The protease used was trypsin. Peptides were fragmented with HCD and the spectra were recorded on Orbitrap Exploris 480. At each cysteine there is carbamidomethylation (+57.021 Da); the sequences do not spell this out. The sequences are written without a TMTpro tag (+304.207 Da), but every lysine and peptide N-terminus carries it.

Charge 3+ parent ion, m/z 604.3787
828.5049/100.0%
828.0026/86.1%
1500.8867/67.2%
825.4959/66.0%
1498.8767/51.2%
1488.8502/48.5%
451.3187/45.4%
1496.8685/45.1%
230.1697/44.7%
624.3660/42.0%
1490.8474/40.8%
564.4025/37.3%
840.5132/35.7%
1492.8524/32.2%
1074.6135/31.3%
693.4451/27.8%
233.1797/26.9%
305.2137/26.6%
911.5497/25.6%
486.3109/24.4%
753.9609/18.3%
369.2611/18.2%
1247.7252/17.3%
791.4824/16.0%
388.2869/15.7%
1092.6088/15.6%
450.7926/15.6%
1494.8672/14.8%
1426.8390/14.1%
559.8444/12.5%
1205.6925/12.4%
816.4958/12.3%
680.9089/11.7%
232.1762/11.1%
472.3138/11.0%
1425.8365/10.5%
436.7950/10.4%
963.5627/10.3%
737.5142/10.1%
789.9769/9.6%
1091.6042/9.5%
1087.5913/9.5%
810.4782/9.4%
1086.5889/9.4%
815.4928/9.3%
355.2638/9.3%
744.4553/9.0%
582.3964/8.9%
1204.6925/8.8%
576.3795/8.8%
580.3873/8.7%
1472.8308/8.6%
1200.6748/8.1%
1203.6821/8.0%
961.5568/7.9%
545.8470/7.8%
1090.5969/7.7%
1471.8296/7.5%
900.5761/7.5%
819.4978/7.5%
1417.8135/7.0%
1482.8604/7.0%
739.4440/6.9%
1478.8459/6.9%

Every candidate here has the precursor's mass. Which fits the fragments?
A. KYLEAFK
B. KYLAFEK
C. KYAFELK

Option C: KYAFELK. Totals of matched b and y ions: 8 for A, 8 for B and 15 for C.

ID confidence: confident, 99%
Peak assignments:
* 451.32 = y1+
* 564.40 = y2+
* 693.45 = y3+
* 840.51 = y4+
* 911.55 = y5+
* 1074.61 = y6+
* 737.51 = b1+
* 369.26 = b1++
* 900.58 = b2+
* 450.79 = b2++
* 486.31 = b3++
* 559.84 = b4++
* 1247.73 = b5+
* 624.37 = b5++
* 680.91 = b6++
* 305.21 = cleaved tag